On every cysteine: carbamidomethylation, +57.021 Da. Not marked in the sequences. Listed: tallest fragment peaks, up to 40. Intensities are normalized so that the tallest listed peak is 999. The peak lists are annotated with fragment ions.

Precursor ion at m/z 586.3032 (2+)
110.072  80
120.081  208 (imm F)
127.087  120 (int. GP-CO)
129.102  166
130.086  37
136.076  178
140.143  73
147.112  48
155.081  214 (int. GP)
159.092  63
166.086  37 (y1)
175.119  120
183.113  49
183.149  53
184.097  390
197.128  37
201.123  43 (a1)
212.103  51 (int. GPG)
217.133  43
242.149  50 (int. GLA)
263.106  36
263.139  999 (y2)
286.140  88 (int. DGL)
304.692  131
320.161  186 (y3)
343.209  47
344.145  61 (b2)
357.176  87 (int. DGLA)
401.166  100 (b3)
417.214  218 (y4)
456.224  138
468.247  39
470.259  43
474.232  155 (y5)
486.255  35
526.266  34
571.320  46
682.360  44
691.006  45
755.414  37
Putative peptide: K[Succinyl]DGLALGPGPF
Posterior probability: 0.90
Elemental formula: C54H82N12O17
Mass error: -0.2 ppm
Bonds covered: 7 of 10
Protein match: Haloacid dehalogenase-like hydrolase domain-containing protein 2 (Hdhd2, Q3UGR5)
Neutral mass: 1170.592 Da
Specificity: one end was not made by the enzyme
Order taken from the database: K1-D2, L4-L6

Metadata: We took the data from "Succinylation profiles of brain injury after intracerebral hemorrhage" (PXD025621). Species sampled: Mus musculus. Protease for the digest: trypsin. MS/MS on Q Exactive HF, fragmentation by HCD.